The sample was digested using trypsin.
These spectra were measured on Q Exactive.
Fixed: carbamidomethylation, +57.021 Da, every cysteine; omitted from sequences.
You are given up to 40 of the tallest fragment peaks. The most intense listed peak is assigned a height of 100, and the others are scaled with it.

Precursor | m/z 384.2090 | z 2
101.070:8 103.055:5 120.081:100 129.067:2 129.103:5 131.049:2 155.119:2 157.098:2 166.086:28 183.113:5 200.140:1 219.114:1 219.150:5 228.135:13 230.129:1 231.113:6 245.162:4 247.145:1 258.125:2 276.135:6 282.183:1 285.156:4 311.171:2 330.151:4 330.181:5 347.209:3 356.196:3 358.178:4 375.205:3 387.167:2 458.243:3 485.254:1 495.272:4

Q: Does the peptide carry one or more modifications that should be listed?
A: No, none to report.

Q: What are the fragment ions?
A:
101.070 → a2
120.081 → imm. F
129.067 → b2
129.103 → internal GV-CO
157.098 → internal GV
166.086 → y1
200.140 → a3
228.135 → b3
247.145 → y2-H2O
276.135 → internal QF
285.156 → internal GVQ
356.196 → b4
375.205 → precursor-H2O++
485.254 → b5-H2O

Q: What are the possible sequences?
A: AGVQFVF [95%]